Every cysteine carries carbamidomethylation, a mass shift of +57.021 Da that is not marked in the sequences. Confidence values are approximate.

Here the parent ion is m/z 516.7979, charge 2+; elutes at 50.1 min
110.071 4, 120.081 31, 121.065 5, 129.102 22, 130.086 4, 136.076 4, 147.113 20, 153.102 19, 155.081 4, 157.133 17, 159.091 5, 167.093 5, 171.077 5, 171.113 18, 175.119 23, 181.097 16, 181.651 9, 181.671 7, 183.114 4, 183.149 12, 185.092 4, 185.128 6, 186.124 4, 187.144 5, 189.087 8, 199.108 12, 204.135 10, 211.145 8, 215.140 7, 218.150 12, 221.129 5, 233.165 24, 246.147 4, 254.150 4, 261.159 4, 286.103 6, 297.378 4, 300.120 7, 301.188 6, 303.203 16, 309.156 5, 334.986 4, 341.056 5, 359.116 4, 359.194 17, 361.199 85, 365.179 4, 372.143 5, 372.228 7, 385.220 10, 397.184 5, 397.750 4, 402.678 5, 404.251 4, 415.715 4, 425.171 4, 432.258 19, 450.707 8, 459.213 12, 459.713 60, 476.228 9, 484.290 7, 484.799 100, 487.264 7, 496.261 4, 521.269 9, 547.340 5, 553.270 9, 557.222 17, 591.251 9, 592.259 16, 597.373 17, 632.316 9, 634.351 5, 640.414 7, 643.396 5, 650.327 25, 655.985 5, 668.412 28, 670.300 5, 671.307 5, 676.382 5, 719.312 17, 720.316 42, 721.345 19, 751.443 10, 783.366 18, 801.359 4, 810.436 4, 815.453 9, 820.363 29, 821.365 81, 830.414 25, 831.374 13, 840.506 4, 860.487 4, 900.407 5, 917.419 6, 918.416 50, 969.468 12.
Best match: RLDVLAM[Oxidation]AK (strong, 90%)
Molecular formula: C44H81N13O13S; Calculated monoisotopic mass: 1031.5798 Da; Explained intensity: 20%; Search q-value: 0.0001; Order not fixed by the main ion series: R1-D3
Interpreted peaks:
- y1, 147.113
- y2, 218.150
- b3, 385.220
- b4, 484.290
- b5, 597.373
- b6, 668.412
- b7, 815.453
- y1-H2O, 129.102
- y1-NH3, 130.086
- y3-CH4SO, 301.188
- y4-CH4SO, 372.228
- b7-CH4SO, 751.443
- a6, 640.414
- precursor-CH4SO++, 484.799
Probably mixed in: IPTQDDWR, 2+, precursor 515.75. Ions: y1 175.119, b2 211.145, y2 361.199, y3 476.228, y4 591.251, y5 719.312, y6 820.363, y7 917.419

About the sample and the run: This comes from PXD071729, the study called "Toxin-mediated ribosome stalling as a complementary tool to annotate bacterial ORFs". Species of origin: Mycobacterium tuberculosis H37Rv. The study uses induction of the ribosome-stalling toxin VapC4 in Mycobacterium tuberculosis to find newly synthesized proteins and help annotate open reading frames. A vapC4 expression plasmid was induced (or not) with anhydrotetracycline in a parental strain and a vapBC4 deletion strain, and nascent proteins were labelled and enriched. The digesting enzyme was trypsin. Spectra from Orbitrap Eclipse.